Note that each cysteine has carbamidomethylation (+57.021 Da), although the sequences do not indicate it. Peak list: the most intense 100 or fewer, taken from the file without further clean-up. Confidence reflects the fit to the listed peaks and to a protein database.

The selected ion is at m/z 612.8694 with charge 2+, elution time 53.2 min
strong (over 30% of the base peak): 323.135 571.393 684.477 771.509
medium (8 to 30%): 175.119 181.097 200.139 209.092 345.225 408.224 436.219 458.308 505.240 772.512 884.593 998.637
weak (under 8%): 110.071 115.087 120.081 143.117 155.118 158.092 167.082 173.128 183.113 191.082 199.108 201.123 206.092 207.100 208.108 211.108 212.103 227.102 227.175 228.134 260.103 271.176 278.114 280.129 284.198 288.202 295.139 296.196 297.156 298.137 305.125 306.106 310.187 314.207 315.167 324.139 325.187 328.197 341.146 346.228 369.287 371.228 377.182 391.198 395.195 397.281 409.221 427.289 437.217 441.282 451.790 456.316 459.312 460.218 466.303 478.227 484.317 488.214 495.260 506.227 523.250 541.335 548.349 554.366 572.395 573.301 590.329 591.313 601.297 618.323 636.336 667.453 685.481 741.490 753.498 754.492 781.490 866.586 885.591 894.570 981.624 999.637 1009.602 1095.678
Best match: EPNLSLLLGIR (confident, 99%)
Mods: none
Chemical formula: C55H97N15O16
Neutral mass: 1223.724 Da
Order not fixed by the main ion series: none
Fragment annotation: y1-NH3 158.092, internal LS-CO 173.128, y1 175.119, internal LS-H2O 183.113, a2 199.108, internal NL-CO 200.139, internal LS 201.123, b2-H2O 209.092, internal PN 212.103, b2 227.102, internal LL 227.175, internal NL 228.134, y2-NH3 271.176, internal LLG 284.198, y2 288.202, internal LSL-H2O 296.196, internal NLS-H2O 297.156, internal LSL 314.207, internal NLS 315.167, b3-H2O 323.135, b3-H2O 13C 324.139, internal PNL 325.187, y3-NH3 328.197, b3 341.146, y3 345.225, y3 13C 346.228, internal LLLG 397.281, internal LSLL 427.289, b4-H2O 436.219, y4-NH3 441.282, y4 458.308, y4 13C 459.312, b5-H2O 523.250, y10(2+) 548.349, y5-NH3 554.366, y5 571.393, y5 13C 572.395, b6-H2O 636.336, y6-NH3 667.453, y6 684.477, y6 13C 685.481, y7-H2O 753.498, y7 771.509, y7 13C 772.512, y8-H2O 866.586, y8 884.593, y8 13C 885.591, y9 998.637, y9 13C 999.637

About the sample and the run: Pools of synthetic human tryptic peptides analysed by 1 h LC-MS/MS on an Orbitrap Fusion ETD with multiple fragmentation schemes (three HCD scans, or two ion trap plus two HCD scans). The sample: run type: standard. Fragmentation | HCD. Sample: chemically synthesised peptides.